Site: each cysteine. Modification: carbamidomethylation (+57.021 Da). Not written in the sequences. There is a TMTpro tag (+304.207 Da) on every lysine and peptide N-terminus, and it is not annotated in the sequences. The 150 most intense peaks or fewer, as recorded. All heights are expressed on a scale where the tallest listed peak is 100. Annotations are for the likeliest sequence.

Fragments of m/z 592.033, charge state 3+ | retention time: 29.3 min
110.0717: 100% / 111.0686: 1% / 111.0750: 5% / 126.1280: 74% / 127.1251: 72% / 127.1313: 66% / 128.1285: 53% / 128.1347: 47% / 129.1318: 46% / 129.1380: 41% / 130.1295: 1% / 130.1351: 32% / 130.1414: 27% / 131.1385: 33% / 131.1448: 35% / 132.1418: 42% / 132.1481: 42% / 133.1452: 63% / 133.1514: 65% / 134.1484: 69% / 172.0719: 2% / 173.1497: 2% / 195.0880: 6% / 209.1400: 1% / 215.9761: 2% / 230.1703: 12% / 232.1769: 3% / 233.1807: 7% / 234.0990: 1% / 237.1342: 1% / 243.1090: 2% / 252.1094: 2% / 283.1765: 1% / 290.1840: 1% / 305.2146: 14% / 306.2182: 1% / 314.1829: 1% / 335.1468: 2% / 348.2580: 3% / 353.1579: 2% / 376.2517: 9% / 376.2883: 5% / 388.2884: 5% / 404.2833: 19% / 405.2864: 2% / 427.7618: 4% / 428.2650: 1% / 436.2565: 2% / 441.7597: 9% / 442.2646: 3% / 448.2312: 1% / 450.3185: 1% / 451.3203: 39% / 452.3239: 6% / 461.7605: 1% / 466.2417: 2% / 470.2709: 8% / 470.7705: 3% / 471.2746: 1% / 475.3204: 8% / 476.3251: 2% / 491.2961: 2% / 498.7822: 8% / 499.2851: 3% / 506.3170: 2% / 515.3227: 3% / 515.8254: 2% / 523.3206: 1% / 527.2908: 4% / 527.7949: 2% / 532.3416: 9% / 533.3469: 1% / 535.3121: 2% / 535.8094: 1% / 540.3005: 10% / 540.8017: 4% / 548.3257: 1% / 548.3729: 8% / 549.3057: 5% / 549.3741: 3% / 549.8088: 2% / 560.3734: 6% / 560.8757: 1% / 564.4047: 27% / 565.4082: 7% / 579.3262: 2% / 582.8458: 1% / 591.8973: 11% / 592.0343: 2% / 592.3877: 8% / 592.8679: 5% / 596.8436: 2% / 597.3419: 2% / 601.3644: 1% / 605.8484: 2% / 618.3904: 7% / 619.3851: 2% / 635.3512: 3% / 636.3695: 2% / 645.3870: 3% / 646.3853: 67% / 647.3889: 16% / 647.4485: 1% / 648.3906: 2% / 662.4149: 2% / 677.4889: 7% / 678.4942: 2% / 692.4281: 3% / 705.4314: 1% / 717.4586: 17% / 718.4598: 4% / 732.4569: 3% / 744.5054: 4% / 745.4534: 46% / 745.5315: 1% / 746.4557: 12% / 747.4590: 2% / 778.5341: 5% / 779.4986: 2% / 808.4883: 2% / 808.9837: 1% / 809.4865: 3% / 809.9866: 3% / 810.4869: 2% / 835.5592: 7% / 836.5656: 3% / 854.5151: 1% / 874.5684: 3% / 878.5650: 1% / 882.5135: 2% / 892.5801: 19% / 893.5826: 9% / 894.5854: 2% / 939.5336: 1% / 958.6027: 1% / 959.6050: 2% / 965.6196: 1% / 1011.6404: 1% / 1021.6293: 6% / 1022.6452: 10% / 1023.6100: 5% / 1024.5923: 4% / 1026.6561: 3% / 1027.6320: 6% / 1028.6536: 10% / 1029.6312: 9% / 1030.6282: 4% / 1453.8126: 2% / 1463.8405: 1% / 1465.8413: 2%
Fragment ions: {"451.3203": "y1+ +K", "564.4047": "y2+ +L", "677.4889": "y3+ +I", "778.5341": "y4+ +T", "835.5592": "y5+ +G", "892.5801": "y6+ +G", "1029.6312": "y7+ +H", "515.3227": "y7++", "404.2833": "b1+ +V", "475.3204": "b2+ +A", "532.3416": "b3+ +G", "646.3853": "b4+ +N", "745.4534": "b5+ +V", "882.5135": "b6+ +H", "441.7597": "b6++", "939.5336": "b7+ +G", "470.2709": "b7++", "498.7822": "b8++ +G", "549.3057": "b9++ +T", "605.8484": "b10++ +I", "874.5684": "y6-H2O+", "506.3170": "y7-H2O++", "461.7605": "b7-NH3++", "540.3005": "b9-H2O++", "596.8436": "b10-H2O++", "376.2883": "a1+", "618.3904": "a4+", "717.4586": "a5+", "854.5151": "a6+", "592.0343": "precursor+++", "172.0719": "int GN", "195.0880": "int HG", "209.1400": "int VH-CO", "237.1342": "int VH", "243.1090": "int AGN", "252.1094": "int HGG", "353.1579": "int HGGT", "110.0717": "imm(H)", "305.2146": "cleaved tag", "126.1280": "reporter", "127.1251": "reporter", "127.1313": "reporter", "128.1285": "reporter", "128.1347": "reporter", "129.1318": "reporter", "129.1380": "reporter", "130.1295": "reporter", "130.1351": "reporter", "130.1414": "reporter", "131.1385": "reporter", "131.1448": "reporter", "132.1418": "reporter", "132.1481": "reporter", "133.1452": "reporter", "133.1514": "reporter", "134.1484": "reporter", "111.0750": "imm(H) iso1", "306.2182": "cleaved tag iso1", "405.2864": "b1+ iso1", "442.2646": "b6++ iso1", "452.3239": "y1+ iso1", "470.7705": "b7++ iso1", "471.2746": "b7++ iso2", "476.3251": "b2+ iso1", "499.2851": "b8++ iso1", "515.8254": "y7++ iso1", "533.3469": "b3+ iso1", "540.8017": "b9-H2O++ iso1", "549.8088": "b9++ iso1", "565.4082": "y2+ iso1", "597.3419": "b10-H2O++ iso1", "647.3889": "b4+ iso1", "648.3906": "b4+ iso2", "678.4942": "y3+ iso1", "718.4598": "a5+ iso1", "746.4557": "b5+ iso1", "747.4590": "b5+ iso2", "836.5656": "y5+ iso1", "893.5826": "y6+ iso1", "894.5854": "y6+ iso2", "1030.6282": "y7+ iso1"}
Likeliest peptide: VAGNVHGGTILK (0.99)
Backbone bonds with an ion: 11 of 11
From protein: Cytosolic acyl coenzyme A thioester hydrolase (ACOT7, O00154)
Location: 67-78
Observed mass: 1773.077 Da
Peptide ends: one end was not made by the enzyme
Stretches of unproven order: none

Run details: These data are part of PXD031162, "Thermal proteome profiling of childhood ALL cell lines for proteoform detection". Species of origin: Homo sapiens. Sample conditions: material: cells; health: childhood B cell precursor acute lymphoblastic leukemia; extract: soluble protein after heat treatment; fraction: 56. Protein digestion was performed with trypsin. How were the spectra acquired? On Q Exactive HF, using HCD.